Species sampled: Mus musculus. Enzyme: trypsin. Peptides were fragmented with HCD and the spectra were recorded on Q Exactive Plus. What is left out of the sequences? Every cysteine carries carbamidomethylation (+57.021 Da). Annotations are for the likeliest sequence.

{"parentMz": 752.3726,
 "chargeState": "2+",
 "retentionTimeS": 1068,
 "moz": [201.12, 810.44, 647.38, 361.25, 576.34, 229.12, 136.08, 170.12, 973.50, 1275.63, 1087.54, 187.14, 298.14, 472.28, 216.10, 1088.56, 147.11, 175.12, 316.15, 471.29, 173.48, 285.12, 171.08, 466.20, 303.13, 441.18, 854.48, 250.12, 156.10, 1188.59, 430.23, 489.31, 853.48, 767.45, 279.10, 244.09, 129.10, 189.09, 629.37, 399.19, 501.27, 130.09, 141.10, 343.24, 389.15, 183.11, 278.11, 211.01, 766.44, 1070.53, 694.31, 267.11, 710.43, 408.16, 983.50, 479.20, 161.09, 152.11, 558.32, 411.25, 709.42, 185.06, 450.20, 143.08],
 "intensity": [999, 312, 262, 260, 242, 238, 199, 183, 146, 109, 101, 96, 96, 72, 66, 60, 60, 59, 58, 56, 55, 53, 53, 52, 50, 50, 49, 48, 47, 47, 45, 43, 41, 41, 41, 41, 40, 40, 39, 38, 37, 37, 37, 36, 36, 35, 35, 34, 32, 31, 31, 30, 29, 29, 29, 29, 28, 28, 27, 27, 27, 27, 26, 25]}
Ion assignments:
m/z 147.11: y1 +K
m/z 361.25: y2 +K[hydroxyisobutyryl]
m/z 489.31: y3 +Q
m/z 576.34: y4 +S
m/z 647.38: y5 +A
m/z 810.44: y6 +Y
m/z 973.50: y7 +Y
m/z 1087.54: y8 +N
m/z 1188.59: y9 +T
m/z 1275.63: y10 +S
m/z 229.12: b2 +DI
m/z 316.15: b3 +S
m/z 694.31: b6 +TNY
m/z 129.10: y1-H2O
m/z 130.09: y1-NH3
m/z 343.24: y2-H2O
m/z 471.29: y3-H2O
m/z 472.28: y3-NH3
m/z 558.32: y4-H2O
m/z 629.37: y5-H2O
m/z 1070.53: y8-NH3
m/z 298.14: b3-H2O
m/z 399.19: b4-H2O
m/z 201.12: a2
m/z 161.09: int ST-CO
m/z 171.08: int ST-H2O
m/z 189.09: int ST
m/z 216.10: int TN
m/z 250.12: int NY-CO
m/z 278.11: int NY
m/z 285.12: int STN-H2O
m/z 303.13: int STN
m/z 430.23: int SQK[hydroxyisobutyryl]
m/z 441.18: int NYY
m/z 450.20: int YASQ
m/z 466.20: int STNY
m/z 501.27: int ASQK[hydroxyisobutyryl]
m/z 136.08: imm. Y
Best match: DISTNYYASQK[hydroxyisobutyryl]K, probability 0.90
Modifications: hydroxyisobutyrylation on K11
Molecular formula: C66H102N16O24
Matched intensity: 78%
Observed mass: 1502.731 Da